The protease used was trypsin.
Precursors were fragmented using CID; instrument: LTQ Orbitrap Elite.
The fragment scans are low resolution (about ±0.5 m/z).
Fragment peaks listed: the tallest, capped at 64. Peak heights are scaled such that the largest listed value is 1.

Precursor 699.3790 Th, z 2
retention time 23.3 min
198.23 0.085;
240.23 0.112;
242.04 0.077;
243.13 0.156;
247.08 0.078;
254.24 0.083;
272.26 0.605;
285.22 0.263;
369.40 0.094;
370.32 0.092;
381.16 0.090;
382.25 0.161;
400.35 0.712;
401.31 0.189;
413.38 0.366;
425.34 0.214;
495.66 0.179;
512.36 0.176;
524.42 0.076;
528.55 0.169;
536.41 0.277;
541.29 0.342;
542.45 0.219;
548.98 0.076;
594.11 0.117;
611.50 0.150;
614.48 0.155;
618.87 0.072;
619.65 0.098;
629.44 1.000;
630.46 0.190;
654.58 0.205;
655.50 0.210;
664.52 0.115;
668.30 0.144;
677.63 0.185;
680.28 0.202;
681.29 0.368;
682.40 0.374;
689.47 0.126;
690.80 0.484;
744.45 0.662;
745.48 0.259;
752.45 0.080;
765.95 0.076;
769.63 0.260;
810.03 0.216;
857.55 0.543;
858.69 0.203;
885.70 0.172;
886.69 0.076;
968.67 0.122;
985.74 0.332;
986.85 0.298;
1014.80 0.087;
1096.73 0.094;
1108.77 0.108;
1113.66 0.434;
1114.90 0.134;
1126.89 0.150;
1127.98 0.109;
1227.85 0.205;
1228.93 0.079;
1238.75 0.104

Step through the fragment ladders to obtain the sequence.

The precursor at m/z 699.3790 with charge 2+ has a neutral mass of 1396.743 Da.

The y ions, taken from the C-terminus, build up from water plus a proton (19.018):
y2 272.26: +253.24 = tentatively P + R, order unknown
y3 400.35: +128.09 = K/Q
y4 528.55: +128.20 = K/Q
y5 629.44: +100.89 = T
y6 744.45: +115.01 = D
y7 857.55: +113.10 = L/I
y8 985.74: +128.19 = K/Q
y9 1113.66: +127.92 = K/Q
y10 1227.85: +114.19 = N
Interval from the last y ion to the full peptide (MH+): 169.90 = L/I with the terminal +57.02

b series | from N-terminus | start H+ (1.007):
b2 285.22: +284.21 = tentatively F + H, or H + M(+15.99), or K/Q + R, order unknown
b3 413.38: +128.16 = K/Q
b4 541.29: +127.91 = K/Q
b5 654.58: +113.29 = L/I

Result: [Carbamidomethyl]-LN(K/Q)(K/Q)LDT(K/Q)(K/Q)<253.24>, incomplete where a mass is shown. I and L are not distinguished.

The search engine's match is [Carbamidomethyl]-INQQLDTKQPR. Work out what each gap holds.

- PR: calculated 253.154, observed 253.24
Peptide mass: 1396.742 Da (calculated).

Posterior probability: 90%
Marked peaks: 254.24 [y2-H2O], 272.26 [y2], 285.22 [b2], 382.25 [y3-H2O], 400.35 [y3], 401.31 [y3 isotope], 413.38 [b3], 524.42 [b4-NH3], 528.55 [y4], 541.29 [b4], 614.48 [y10++], 629.44 [y5], 630.46 [y5 isotope], 654.58 [b5], 690.80 [parent-H2O++], 744.45 [y6], 745.48 [y6 isotope], 752.45 [b6-NH3], 857.55 [y7], 858.69 [y7 isotope], 985.74 [y8], 1113.66 [y9], 1227.85 [y10], 1228.93 [y10 isotope]